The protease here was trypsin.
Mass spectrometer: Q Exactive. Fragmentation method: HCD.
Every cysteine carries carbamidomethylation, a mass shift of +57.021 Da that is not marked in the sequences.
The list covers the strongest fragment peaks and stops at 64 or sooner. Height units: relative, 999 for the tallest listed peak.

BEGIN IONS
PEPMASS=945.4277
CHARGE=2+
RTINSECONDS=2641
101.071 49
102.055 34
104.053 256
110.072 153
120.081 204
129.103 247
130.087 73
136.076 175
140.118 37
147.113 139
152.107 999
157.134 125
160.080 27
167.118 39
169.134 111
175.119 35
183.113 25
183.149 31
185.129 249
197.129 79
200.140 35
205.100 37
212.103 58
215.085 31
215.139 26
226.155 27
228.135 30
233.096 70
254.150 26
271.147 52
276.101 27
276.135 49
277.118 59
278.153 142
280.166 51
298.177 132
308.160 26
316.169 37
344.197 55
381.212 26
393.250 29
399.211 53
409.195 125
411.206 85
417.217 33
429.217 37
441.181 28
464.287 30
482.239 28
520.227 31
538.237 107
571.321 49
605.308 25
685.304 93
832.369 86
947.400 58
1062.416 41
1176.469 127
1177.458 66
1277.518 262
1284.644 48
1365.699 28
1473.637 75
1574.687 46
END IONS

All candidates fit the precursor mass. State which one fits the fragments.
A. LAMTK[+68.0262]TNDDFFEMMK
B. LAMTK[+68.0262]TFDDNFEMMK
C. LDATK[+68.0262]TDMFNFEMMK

LAMTK[+68.0262]TNDDFFEMMK (A). The number of matched b and y ions is 14 for A, 12 for B and 5 for C.

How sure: 0.99
Labelled peaks: 102.055 is E immonium, 104.053 is M immonium, 120.081 is F immonium, 129.103 is y1-H2O+, 130.087 is y1-NH3+, 147.113 is y1+, 157.134 is a2+, 167.118 is b2-H2O+, 185.129 is b2+, 205.100 is MT-CO internal, 215.085 is MT-H2O internal, 233.096 is MT internal, 277.118 is FE internal, 278.153 is y2+, 280.166 is TK[+68.0262]-H2O internal, 298.177 is TK[+68.0262] internal, 316.169 is b3+, 409.195 is y3+, 411.206 is MTK[+68.0262]-H2O internal, 417.217 is b4+, 429.217 is MTK[+68.0262] internal, 520.227 is y4-H2O+, 538.237 is y4+, 685.304 is y5+, 832.369 is y6+, 947.400 is y7+, 1176.469 is y9+, 1277.518 is y10+, 1473.637 is y11+, 1574.687 is y12+